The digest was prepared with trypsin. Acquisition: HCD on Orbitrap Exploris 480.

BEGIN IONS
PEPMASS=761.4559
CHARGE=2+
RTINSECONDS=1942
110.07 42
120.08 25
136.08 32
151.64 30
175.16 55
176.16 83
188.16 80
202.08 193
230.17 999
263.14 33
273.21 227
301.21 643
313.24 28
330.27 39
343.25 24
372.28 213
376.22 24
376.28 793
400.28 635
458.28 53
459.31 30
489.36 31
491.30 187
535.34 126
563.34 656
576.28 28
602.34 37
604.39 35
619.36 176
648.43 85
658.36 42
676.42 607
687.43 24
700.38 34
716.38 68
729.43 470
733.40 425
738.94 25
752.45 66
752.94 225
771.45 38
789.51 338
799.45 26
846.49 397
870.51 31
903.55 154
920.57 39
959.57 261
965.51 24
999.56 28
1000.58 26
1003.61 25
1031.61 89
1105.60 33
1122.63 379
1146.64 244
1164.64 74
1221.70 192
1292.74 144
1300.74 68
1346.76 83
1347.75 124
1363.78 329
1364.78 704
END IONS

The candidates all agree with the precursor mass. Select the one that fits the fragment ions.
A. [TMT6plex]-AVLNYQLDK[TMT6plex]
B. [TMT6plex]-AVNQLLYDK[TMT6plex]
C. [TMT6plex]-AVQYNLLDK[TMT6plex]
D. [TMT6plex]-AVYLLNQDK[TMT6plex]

[TMT6plex]-AVYLLNQDK[TMT6plex], option D. Matched b and y ion counts: 9 for A, 8 for B, 9 for C and 16 for D.

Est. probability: 0.99
Interpreted peaks:
376.28: y1 +K[TMT6plex]
491.30: y2 +D
619.36: y3 +Q
733.40: y4 +N
846.49: y5 +L
959.57: y6 +L
1122.63: y7 +Y
1221.70: y8 +V
301.21: b1 +[TMT6plex]-A
400.28: b2 +V
563.34: b3 +Y
676.42: b4 +L
789.51: b5 +L
903.55: b6 +N
1031.61: b7 +Q
1146.64: b8 +D
602.34: y3-NH3
716.38: y4-NH3
1105.60: y7-NH3
273.21: a1
372.28: a2
535.34: a3
648.43: a4
1003.61: a7
752.45: precursor-H2O(2+)
752.94: precursor-NH3(2+)
263.14: internal VY
376.22: internal VYL
136.08: immonium Y
230.17: intact tag